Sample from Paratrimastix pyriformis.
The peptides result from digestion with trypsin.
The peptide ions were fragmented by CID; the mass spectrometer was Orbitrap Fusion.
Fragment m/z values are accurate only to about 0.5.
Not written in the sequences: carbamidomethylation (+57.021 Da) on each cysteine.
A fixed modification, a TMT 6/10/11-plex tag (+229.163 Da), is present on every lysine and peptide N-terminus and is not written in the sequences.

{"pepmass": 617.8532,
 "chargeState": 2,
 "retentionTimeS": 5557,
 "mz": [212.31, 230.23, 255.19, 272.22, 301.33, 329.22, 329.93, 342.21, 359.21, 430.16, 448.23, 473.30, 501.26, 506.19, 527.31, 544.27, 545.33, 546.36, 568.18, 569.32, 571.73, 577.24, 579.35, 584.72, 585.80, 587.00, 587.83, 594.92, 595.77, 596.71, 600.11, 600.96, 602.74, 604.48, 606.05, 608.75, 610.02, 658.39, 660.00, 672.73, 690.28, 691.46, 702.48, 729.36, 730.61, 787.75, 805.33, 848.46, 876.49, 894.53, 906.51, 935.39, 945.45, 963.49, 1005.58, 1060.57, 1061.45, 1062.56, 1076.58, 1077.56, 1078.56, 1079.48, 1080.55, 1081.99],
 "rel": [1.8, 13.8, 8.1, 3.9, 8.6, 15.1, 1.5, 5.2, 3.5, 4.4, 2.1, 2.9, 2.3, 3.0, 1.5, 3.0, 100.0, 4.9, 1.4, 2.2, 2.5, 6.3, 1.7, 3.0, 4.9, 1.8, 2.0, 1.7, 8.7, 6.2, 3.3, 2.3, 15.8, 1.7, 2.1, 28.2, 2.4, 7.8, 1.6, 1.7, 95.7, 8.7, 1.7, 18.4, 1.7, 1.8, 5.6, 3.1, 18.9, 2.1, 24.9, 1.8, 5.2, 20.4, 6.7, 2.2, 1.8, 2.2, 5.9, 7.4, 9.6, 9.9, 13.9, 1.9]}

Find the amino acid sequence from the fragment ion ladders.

Precursor m/z = 617.8532, charge = 2+, neutral mass = 1233.692 Da.

Here is the y series, read from the C-terminus and starting from water plus a proton (19.018):
y2 272.22: +253.20 = perhaps P + R (order unknown)
y3 359.21: +86.99 = S
y4 506.19: +146.98 = F
y5 577.24: +71.05 = A
y6 690.28: +113.04 = L/I
y7 805.33: +115.05 = D
y8 906.51: +101.18 = T
What is left from the last y ion to MH+: 328.19 = V with the terminal +229.16

The b series goes from the N-terminus, and its starting value is a proton (1.007):
b1 329.22: +328.21 = V with the terminal +229.16
b2 430.16: +100.94 = T
b3 545.33: +115.17 = D
b4 658.39: +113.06 = L/I
b5 729.36: +70.97 = A
b6 876.49: +147.13 = F
b7 963.49: +87.00 = S
b8 1060.57: +97.08 = P
From the end of the b ladder to the whole peptide (MH+, less water): 156.12 = R

Match: VTDLAFSPR, calculated mass 1233.692 Da. Note that the steps do not separate L from I.

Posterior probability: 99%
Assignments: 255.19 -> y2-NH3 | 272.22 -> y2 | 301.33 -> a1 | 329.22 -> b1 | 342.21 -> y3-NH3 | 359.21 -> y3 | 430.16 -> b2 | 506.19 -> y4 | 527.31 -> b3-H2O | 545.33 -> b3 | 546.36 -> b3 isotope | 577.24 -> y5 | 608.75 -> precursor-H2O²⁺ | 658.39 -> b4 | 690.28 -> y6 | 691.46 -> y6 isotope | 729.36 -> b5 | 805.33 -> y7 | 848.46 -> a6 | 876.49 -> b6 | 906.51 -> y8 | 945.45 -> b7-H2O | 963.49 -> b7 | 1060.57 -> b8 | 1061.45 -> b8 isotope